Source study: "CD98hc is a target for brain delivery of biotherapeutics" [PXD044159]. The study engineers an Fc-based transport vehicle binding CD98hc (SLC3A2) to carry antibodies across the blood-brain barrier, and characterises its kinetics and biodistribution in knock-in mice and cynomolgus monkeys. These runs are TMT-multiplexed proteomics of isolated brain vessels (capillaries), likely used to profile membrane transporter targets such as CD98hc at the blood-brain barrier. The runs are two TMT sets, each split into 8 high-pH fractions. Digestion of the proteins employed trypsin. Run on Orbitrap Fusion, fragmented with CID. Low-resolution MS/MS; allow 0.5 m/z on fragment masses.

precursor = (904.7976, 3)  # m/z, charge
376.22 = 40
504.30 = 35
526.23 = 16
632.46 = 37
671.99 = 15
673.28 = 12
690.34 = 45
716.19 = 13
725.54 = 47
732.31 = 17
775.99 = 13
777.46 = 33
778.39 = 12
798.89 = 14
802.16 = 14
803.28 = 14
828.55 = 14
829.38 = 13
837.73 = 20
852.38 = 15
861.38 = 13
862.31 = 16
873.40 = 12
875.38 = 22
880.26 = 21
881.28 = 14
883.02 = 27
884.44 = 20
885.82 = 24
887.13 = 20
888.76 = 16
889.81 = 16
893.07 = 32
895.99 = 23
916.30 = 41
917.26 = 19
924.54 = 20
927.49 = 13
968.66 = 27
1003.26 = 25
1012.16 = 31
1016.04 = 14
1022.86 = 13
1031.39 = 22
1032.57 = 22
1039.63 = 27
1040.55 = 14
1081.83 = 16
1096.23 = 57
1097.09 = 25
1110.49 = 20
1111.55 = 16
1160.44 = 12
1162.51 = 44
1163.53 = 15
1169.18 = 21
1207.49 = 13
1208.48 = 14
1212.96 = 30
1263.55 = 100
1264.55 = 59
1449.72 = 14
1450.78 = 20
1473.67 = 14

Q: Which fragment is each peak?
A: 376.22 (y1), 504.30 (y2), 632.46 (b10^2), 671.99 (b11-H2O^2), 690.34 (y3), 725.54 (y10^2), 732.31 (b5), 775.99 (y11^2), 777.46 (y4), 778.39 (y4+i), 802.16 (b13^2), 828.55 (b14-H2O^2), 916.30 (b7), 917.26 (b7+i), 924.54 (y5), 968.66 (b16^2), 1012.16 (b17^2), 1031.39 (b8), 1039.63 (y6), 1040.55 (y6+i), 1096.23 (b18-H2O^2), 1110.49 (y7), 1111.55 (y7+i), 1162.51 (b9), 1163.53 (b9+i), 1169.18 (b19^2), 1263.55 (b10), 1264.55 (b10+i), 1449.72 (y10), 1473.67 (b12)

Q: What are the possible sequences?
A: [TMT6plex]-TQEGSAIDMTPIEADFSWQK[TMT6plex] [fairly high, 90%]

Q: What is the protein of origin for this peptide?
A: DENN domain-containing protein 4C (DENND4C, Q5VZ89), residues 534 to 553.

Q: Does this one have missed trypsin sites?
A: No.

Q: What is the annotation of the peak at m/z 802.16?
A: The ion b13^2 accounts for m/z 802.16: the first 13 residues (TQEGSAIDMTPIE), charge 2+.

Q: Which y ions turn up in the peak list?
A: y1, y2, y3, y4, y5, y6, y7, y10 and y11.